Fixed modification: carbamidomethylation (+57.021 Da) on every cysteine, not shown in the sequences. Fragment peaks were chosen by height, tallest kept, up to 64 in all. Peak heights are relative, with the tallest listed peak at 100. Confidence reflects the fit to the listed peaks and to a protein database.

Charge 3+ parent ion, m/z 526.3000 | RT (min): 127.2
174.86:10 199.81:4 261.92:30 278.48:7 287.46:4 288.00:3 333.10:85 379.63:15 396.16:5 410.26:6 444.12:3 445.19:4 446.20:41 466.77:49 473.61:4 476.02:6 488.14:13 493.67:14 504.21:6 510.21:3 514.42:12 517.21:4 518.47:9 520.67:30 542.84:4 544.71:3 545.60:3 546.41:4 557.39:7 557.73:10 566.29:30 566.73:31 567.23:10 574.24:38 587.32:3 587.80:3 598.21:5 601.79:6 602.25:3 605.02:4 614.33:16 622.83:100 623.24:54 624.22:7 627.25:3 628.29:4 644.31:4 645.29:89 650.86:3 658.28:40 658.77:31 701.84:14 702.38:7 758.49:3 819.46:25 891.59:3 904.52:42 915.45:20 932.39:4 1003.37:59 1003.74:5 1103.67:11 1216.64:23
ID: LLDHLNLIAQIASR
Chance of being right: 99%
Also possible: nothing close
Modifications: none; Elemental formula: C70H121N21O20; Calculated monoisotopic mass: 1575.9097 Da; Precursor error: -20.0 ppm; Matched intensity: 60%; Bond coverage: 7 of 13; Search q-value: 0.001; Protein match: Response regulator receiver region protein (TOL2_C17180, K0N7E1); Position in protein: 112-125; Species: Desulfobacula toluolica
Fragment ions: y1 = 174.86 | y2 = 261.92 | y3 = 333.10 | y7 2+ = 379.63 | b7 2+ = 410.26 | y4 = 446.20 | b8 2+ = 466.77 | b10-NH3 2+ or b10-H2O 2+ = 557.73 | b10 2+ = 566.73 | y5 = 574.24 | b11-NH3 2+ or b11-H2O 2+ = 614.33 | b11 2+ = 622.83 | y6-H2O = 627.25 | y6-NH3 = 628.29 | y6 = 645.29 | b12 2+ = 658.28 | b13 2+ = 701.84 | y7 = 758.49 | b7 = 819.46 | b8-NH3 = 915.45 | b8 = 932.39 | a11 = 1216.64

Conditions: The biological material was derived from Desulfobacula toluolica Tol2. The sample: strain: Tol2; material: cells. Protease used: trypsin. These spectra were measured on Bruker Daltonics amaZon series. Fragments were measured at unit resolution, so match them within 0.5 m/z.